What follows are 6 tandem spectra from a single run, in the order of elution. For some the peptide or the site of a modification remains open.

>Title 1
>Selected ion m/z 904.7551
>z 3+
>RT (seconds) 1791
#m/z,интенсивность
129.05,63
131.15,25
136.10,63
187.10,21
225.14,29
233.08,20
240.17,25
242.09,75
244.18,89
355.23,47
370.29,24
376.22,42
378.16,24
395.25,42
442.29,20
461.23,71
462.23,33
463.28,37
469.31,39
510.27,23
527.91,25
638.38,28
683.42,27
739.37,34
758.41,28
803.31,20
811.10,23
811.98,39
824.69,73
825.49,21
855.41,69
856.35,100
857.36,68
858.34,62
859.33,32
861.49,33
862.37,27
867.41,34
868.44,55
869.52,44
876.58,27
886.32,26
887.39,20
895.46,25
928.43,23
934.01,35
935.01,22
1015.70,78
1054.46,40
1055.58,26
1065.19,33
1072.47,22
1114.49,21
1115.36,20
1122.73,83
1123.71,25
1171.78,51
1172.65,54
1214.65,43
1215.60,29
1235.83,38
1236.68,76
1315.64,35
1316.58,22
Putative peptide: IQKVDVYDEGSYTC[+57.0215]SVQ[+0.9840]TQHEPK
Confidence: 95%
Modified residues: carbamidomethylation on C14 and deamidation on Q17 | Theoretical neutral mass: 2711.2385 Da | Intensity explained: 55%
Annotated peaks:
244.18: y2
187.10: y3^2
510.27: y4
638.38: y5
739.37: y6
868.44: y7
1054.46: y9
527.91: y9^2
1214.65: y10
1315.64: y11
811.98: y14^2
876.58: y15^2
934.01: y16^2
1015.70: y17^2
1065.19: y18^2
1122.73: y19^2
1171.78: y20^2
824.69: y21^3
242.09: b2
370.29: b3
469.31: b4
683.42: b6
856.35: b22^3
129.05: y1-H2O
225.14: b2-NH3
1072.47: b9-H2O
803.31: y14-NH3^2 or y14-H2O^2
867.41: y22^3 or y15-H2O^2
136.10: imm Y
1055.58: y9 iso1
1215.60: y10 iso1
1316.58: y11 iso1

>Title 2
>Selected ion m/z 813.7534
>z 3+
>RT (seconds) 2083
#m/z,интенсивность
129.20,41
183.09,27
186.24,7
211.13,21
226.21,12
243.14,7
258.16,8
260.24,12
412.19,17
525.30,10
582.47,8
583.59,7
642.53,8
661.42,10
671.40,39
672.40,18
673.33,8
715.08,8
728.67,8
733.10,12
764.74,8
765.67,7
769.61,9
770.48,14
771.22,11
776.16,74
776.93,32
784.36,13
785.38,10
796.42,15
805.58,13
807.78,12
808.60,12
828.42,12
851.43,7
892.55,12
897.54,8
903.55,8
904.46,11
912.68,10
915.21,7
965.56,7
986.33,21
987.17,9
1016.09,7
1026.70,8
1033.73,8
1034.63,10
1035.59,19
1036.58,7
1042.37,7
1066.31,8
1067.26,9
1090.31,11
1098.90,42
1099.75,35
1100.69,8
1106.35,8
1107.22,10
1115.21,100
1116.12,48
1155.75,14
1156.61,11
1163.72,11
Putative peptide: LPPTTTC[+57.0215]Q[+0.9840]QQKEELLPAQDIK
Confidence: 70%
Lower-ranked matches: LPPTTTC[+57.0215]QQQ[+0.9840]KEELLPAQDIK, 15%; LPPTTTC[+57.0215]QQ[+0.9840]QKEELLPAQDIK, 10%
Localization is not certain.
Annotated peaks under the best match:
260.24: y2
671.40: y6
784.36: y7
897.54: y8
1026.70: y9
1155.75: y10
642.53: y11^2
770.48: y13^2
915.21: y15^2
965.56: y16^2
1016.09: y17^2
1115.21: y19^2
1163.72: y20^2
776.16: y20^3
211.13: b2
828.42: b14^2
129.20: y1-H2O
243.14: y2-NH3
183.09: a2
807.78: precursor-H2O^3
672.40: y6 iso1

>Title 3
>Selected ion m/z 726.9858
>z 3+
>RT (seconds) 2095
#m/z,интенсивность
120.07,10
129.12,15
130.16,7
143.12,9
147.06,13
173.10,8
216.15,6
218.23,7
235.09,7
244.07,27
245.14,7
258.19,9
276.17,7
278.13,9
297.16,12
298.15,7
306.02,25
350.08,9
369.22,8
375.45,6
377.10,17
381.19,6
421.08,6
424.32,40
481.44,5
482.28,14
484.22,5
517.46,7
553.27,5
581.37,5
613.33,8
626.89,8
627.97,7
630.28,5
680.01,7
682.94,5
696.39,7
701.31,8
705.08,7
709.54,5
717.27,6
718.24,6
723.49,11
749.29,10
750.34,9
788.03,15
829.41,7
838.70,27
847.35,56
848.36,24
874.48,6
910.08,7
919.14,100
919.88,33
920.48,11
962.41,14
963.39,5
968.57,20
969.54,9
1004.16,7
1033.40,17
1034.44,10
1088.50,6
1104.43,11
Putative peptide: unknown

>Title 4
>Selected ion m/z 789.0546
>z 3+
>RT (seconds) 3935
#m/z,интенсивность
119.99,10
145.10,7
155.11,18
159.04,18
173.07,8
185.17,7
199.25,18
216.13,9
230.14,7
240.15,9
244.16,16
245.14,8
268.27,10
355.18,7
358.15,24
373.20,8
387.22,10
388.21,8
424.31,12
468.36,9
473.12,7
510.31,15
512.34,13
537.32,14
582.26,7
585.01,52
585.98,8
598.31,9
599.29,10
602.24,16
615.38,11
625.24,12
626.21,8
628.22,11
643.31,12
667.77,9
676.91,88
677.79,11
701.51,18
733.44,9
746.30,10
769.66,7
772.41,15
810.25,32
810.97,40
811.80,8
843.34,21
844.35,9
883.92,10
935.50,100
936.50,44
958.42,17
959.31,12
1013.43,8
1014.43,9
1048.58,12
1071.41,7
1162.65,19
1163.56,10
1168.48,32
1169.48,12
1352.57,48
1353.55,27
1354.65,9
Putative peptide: LLQDEFPGIPSPLDAAVEC[+57.0215]HR[+0.9840]
Confidence: 85%
Modified residues: carbamidomethylation on C19 and citrullination on R21 | Theoretical neutral mass: 2364.1420 Da | Intensity explained: 48%
Annotated peaks:
473.12: y3
602.24: y4
772.41: y6
843.34: y7
958.42: y8
1071.41: y9
1168.48: y10
585.01: y10^2
628.22: y11^2
1352.57: y12
676.91: y12^2
733.44: y13^2
810.25: y15^2
883.92: y16^2
355.18: b3
599.29: b5
746.30: b6
1013.43: b9
159.04: y1-NH3
667.77: y12-H2O^2
582.26: b5-NH3
199.25: a2
119.99: imm F
844.35: y7 iso1
959.31: y8 iso1
1169.48: y10 iso1
1353.55: y12 iso1

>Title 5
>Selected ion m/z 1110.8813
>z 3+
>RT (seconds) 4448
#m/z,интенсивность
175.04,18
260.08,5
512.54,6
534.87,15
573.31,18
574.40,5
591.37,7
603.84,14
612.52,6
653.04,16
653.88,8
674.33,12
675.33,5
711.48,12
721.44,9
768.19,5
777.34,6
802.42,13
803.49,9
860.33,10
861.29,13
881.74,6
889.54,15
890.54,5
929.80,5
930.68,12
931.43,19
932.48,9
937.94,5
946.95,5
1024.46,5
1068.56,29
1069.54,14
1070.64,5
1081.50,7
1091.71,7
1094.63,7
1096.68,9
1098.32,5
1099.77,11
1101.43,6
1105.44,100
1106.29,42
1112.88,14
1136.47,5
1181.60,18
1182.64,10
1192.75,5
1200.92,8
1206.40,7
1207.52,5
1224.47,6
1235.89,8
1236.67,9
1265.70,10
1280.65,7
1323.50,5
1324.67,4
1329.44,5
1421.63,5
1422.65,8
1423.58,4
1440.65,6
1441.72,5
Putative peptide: no reliable match

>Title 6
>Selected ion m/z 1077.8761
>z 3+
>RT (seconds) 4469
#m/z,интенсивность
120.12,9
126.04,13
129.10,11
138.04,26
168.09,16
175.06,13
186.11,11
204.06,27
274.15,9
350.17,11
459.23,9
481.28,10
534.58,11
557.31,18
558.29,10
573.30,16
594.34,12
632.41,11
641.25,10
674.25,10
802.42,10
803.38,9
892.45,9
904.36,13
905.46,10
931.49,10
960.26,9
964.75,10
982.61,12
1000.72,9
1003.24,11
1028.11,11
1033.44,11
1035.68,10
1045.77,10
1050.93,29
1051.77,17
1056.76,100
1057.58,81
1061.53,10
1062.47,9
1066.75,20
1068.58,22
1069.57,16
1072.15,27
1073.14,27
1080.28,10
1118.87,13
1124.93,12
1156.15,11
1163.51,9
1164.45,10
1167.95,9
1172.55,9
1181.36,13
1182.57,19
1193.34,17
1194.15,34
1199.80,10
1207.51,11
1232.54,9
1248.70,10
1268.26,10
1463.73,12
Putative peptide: RM[+15.9949]PCAEDYLSVVLNQLCVLHEKTPVSDR
Confidence: 75%
Lower-ranked matches: RMP[+15.9949]CAEDYLSVVLNQLCVLHEKTPVSDR, 15%
Localization is not certain.
Annotated peaks under the best match:
175.06: y1
573.30: y5
674.25: y6
802.42: y7
931.49: y8
1068.58: y9
1207.51: y21^2
1182.57: b10
459.23: y4-NH3
557.31: b5-H2O
129.10: a1
641.25: b11^2 or y11^2
1072.15: precursor-H2O^3
1069.57: y9 iso1

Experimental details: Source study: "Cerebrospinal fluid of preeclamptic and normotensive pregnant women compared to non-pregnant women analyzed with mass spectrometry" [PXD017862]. Source species: Homo sapiens. Experimental condition: material: cerebrospinal fluid; clinical group: non-pregnant. Proteins were cut into peptides with trypsin. Mass spectrometer: Orbitrap Fusion Lumos. Fragmentation method: HCD. Fragment tolerance: 0.5 m/z.